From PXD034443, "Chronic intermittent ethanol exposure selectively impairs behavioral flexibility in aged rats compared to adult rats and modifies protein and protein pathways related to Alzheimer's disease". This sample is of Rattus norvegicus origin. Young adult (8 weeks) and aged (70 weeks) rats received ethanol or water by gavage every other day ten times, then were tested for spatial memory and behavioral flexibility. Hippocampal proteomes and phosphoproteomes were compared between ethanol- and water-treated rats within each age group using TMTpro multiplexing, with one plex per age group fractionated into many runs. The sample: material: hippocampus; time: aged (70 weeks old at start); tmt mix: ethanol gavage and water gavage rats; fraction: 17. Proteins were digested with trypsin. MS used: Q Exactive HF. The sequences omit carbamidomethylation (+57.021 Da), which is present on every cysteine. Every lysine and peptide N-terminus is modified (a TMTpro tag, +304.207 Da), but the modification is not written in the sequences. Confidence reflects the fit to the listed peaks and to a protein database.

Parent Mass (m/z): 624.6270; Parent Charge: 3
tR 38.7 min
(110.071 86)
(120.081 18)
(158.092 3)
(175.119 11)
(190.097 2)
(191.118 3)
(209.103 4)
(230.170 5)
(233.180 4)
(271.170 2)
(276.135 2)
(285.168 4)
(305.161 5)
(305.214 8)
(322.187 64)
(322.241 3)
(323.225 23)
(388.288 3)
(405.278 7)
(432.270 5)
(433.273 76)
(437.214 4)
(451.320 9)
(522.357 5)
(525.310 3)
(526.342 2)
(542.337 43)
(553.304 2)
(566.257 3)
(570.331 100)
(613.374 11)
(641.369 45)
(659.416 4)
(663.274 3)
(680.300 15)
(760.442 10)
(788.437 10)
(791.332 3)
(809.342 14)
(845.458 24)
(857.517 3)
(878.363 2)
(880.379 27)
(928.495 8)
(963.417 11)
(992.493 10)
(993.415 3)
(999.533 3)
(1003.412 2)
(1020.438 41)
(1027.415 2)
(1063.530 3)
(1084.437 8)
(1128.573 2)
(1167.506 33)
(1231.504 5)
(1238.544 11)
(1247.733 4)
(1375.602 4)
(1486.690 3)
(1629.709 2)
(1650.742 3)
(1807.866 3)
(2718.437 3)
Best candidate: QHAFGM[Oxidation]AENEDFR
ID confidence: confident, 99%
Modified residues: oxidation on M6; Molecular formula: C74[13C]7H119N21[15N]2O26S; Intensity explained: 88%; Bonds covered: 12 of 12; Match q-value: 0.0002; Protein: Synapsin-2 (Syn2, Q63537); Organism: Rattus norvegicus
Peak annotations: 570.331 -> b2 | 110.071 -> imm(H) | 433.273 -> b1 | 322.187 -> y2 | 641.369 -> b3 | 542.337 -> a2 | 1020.438 -> y9-CH4SO | 1167.506 -> y10-CH4SO | 880.379 -> y7 | 845.458 -> b5 | 120.081 -> imm(F) | 680.300 -> y5 | 809.342 -> y6 | 1238.544 -> y11-CH4SO | 175.119 -> y1 | 613.374 -> a3 | 963.417 -> y8-CH4SO | 992.493 -> b6 | 788.437 -> b4 | 760.442 -> a4 | 305.214 -> intact tag | 928.495 -> b6-CH4SO | 1084.437 -> y9 | 405.278 -> a1 | 1231.504 -> y10 | 305.161 -> y2-NH3 | 437.214 -> y3 | 1375.602 -> y12-CH4SO | 209.103 -> internal HA | 158.092 -> y1-NH3 | 663.274 -> y5-NH3 | 1063.530 -> b7 | 791.332 -> y6-H2O | 566.257 -> y4 | 1486.690 -> b11-CH4SO | 999.533 -> b7-CH4SO | 1128.573 -> b8-CH4SO | 553.304 -> b2-NH3 | 1027.415 -> y8 | 276.135 -> internal AFG